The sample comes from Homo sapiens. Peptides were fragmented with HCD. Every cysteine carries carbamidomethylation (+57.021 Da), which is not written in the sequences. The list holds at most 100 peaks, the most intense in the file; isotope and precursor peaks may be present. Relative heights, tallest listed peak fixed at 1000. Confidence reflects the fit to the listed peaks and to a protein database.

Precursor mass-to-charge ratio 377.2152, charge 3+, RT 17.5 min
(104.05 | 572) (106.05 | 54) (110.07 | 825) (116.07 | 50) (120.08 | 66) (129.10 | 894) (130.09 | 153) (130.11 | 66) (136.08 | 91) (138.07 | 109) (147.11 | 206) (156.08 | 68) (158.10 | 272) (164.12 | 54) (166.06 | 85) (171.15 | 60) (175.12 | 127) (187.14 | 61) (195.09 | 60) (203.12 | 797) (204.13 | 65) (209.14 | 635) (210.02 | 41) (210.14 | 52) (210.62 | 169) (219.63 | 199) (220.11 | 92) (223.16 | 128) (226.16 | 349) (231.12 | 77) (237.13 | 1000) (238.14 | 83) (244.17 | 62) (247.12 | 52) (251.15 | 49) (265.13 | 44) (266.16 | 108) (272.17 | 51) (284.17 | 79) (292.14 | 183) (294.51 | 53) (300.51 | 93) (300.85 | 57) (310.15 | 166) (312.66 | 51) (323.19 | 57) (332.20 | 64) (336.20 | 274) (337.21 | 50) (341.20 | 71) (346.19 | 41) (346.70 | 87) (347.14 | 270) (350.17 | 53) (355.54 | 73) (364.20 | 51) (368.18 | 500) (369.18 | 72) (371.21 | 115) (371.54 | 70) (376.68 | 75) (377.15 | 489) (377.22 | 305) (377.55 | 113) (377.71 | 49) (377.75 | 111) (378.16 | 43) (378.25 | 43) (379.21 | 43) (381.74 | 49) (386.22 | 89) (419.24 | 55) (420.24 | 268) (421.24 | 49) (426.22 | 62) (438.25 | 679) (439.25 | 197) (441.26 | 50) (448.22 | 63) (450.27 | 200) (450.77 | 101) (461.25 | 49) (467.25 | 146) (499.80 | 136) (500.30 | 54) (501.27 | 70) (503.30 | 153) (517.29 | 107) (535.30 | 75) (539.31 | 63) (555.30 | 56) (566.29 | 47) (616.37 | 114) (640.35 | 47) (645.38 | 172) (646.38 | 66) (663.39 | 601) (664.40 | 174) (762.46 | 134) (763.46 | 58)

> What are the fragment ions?
immonium M (104.05), immonium H (110.07), y(1)-H2O (129.10), y(1)-NH3 (130.09), y(1)-H2O iso1 (130.11), y(1) (147.11), GH internal (195.09), a(2) (203.12), a(2) iso1 (204.13), VH-CO internal (209.14), VH-CO internal iso1 (210.14), y(4)(2+) (219.63), PK internal (226.16), b(2) (231.12), VH internal (237.13), VH internal iso1 (238.14), y(2)-H2O (266.16), y(2) (284.17), PGH internal (292.14), y(8)(3+) (300.51), y(8)(3+) iso1 (300.85), y(6)(2+) (332.20), VHV internal (336.20), VHV internal iso1 (337.21), y(3) (341.20), b(6)(2+) (346.70), b(3)-H2O (350.17), b(3) (368.18), b(3) iso1 (369.18), parent-H2O(3+) (371.21), parent-H2O(3+) iso1 (371.54), parent(3+) (377.22), y(7)(2+) (381.74), b(7)-H2O(2+) (386.22), y(4)-H2O (420.24), y(4)-H2O iso1 (421.24), y(4) (438.25), a(4) (439.25), y(8)(2+) (450.27), y(8)(2+) iso1 (450.77), b(4) (467.25), y(9)(2+) (499.80), y(9)(2+) iso1 (500.30), PKPGH internal (517.29), y(6) (663.39), y(6) iso1 (664.40), y(7) (762.46)

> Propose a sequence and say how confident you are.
{"MVHVPKPGHK": 0.99}